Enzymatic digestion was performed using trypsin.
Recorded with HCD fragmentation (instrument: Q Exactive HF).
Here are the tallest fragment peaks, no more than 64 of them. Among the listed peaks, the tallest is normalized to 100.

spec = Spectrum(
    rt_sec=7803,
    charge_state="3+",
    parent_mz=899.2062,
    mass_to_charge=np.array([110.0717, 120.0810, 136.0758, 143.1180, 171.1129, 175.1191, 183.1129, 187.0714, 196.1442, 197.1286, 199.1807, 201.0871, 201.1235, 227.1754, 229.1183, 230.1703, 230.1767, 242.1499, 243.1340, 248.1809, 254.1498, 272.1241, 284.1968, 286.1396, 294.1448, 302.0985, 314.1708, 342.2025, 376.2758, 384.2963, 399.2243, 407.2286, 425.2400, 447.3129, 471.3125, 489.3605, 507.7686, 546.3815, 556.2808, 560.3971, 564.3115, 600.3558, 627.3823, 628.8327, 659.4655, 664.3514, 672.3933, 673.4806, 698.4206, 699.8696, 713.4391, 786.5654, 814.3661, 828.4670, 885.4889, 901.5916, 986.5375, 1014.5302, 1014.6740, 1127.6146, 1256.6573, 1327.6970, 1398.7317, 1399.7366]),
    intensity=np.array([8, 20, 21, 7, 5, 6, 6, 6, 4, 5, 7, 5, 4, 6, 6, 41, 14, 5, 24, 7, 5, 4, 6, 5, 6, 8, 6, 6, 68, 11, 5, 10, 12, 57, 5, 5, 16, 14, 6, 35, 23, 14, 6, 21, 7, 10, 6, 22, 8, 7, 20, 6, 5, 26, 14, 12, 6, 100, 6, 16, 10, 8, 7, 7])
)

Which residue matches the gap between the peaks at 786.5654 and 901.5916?
The step is 115.0262; aspartate (D) has residue mass 115.0269 and matches it.

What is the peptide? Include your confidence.
  [TMT6plex]-LQELDGELEAALGLLDIILAK[TMT6plex]	0.99

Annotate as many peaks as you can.
int LG-CO: 143.1180
int LG: 171.1129
int GE: 187.0714
int LL-CO: 199.1807
int EA: 201.0871
int LD-CO: 201.1235
int LL: 227.1754
int LD: 229.1183
whole tag: 230.1703
int ALG: 242.1499
int EL: 243.1340
int EAA: 272.1241
int LGL: 284.1968
int LDG: 286.1396
int DGE: 302.0985
int LEA: 314.1708
int LLD: 342.2025
y1: 376.2758
int GLLD: 399.2243
y2: 447.3129
b2: 471.3125
y3: 560.3971
b3: 600.3558
y4: 673.4806
b4: 713.4391
y5: 786.5654
b5: 828.4670
b6: 885.4889
y6: 901.5916
a7: 986.5375
b7: 1014.5302
y7: 1014.6740
b8: 1127.6146
b9: 1256.6573
b10: 1327.6970
b11: 1398.7317
b11 isotope: 1399.7366

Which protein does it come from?
Stalled ribosome sensor GCN1 (GCN1, Q92616), residues 848 to 868.

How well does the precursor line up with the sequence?
The theoretical m/z is 899.2014, which gives an error of +5.3 ppm.

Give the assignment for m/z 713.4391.
m/z 713.4391 = b4; the first 4 residues (LQEL), charge 1+.

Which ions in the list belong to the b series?
b2, b3, b4, b5, b6, b7, b8, b9, b10 and b11.